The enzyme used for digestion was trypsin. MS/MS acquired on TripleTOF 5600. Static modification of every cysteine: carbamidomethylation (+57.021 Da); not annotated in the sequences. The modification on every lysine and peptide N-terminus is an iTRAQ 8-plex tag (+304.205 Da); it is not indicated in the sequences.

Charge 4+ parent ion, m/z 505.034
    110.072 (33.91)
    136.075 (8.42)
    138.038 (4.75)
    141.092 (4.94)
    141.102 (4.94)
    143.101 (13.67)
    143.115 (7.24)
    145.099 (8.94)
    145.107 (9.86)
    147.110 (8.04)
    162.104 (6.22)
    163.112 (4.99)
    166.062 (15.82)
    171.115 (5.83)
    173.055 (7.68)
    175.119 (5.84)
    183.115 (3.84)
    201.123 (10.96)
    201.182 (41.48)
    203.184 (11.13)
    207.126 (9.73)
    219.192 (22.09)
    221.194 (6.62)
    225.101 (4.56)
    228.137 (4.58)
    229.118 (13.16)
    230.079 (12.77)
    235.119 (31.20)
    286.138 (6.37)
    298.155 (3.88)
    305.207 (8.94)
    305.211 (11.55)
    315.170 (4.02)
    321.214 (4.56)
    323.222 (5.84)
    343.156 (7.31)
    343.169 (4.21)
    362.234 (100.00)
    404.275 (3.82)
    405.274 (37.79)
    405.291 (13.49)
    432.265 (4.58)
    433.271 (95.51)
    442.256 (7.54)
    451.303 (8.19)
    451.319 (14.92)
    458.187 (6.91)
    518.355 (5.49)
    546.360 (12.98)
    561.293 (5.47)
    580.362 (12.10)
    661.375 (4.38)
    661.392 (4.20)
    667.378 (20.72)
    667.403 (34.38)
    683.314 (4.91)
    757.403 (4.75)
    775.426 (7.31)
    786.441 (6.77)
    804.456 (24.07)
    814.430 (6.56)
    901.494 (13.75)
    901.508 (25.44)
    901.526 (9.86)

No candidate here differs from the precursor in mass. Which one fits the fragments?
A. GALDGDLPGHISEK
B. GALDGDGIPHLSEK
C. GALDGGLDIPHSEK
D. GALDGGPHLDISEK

Candidate C. Match counts for b and y ions: 7 for A, 7 for B, 10 for C and 8 for D.

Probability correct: 99%
Interpreted peaks: b1 at 362.23 | b2 at 433.27 | a2 at 405.27 | y3 at 667.40 | immonium H at 110.07 | PH internal at 235.12 | y5 at 901.51 | y4 at 804.46 | y1 at 451.32 | LD internal at 229.12 | b3 at 546.36 | DGG internal at 230.08 | y2 at 580.36 | intact tag at 305.21 | LD-CO internal at 201.12 | PH-CO internal at 207.13 | DG internal at 173.06 | y5-H2O^2+ at 442.26 | b6 at 775.43 | y4-H2O at 786.44 | LDG internal at 286.14 | GL internal at 171.12 | a3 at 518.36 | HS internal at 225.10 | b4 at 661.38